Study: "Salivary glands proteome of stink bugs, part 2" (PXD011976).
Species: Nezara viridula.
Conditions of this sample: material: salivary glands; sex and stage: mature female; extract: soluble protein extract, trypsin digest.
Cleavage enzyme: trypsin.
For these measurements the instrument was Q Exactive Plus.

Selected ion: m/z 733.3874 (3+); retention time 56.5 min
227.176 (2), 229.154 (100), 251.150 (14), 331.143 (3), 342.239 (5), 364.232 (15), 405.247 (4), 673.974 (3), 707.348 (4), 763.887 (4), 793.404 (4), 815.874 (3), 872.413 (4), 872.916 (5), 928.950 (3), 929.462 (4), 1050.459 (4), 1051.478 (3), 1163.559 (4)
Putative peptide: IHIPPPLC[+57.0215]NQNELC[+57.0215]GILPL
Est. probability: 0.90
Other candidates: none in contention
Modified residues: carbamidomethylation on C8 and carbamidomethylation on C14 | Elemental formula: C98H160N26O27S2 | Mass error: +0.7 ppm | Share of listed intensity explained: 87% | Bond coverage: 7 of 18 | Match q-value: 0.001 | From protein: Thiamin pyrophosphokinase thiamin-binding domain-containing protein (NEZAVI_LOCUS10372, A0A9P0HGG9) | Position in protein: 247-265 | Taxon: Nezara viridula | Order not shown by the fragments: I1-H2, P4-E12, C14-G15, P18-L19
Interpreted peaks: 229.154 [y2 +PL]; 342.239 [y3 +L]; 251.150 [b2 +IH]; 364.232 [b3 +I]; 707.348 [b12 2+]; 763.887 [b13 2+ +L]; 872.413 [b15 2+ +C[+57.0215]G]; 928.950 [b16 2+ +I]; 227.176 [internal-IL]; 331.143 [internal-LC[+57.0215]G]; 405.247 [internal-IPPP]; 872.916 [b15 2+ iso1]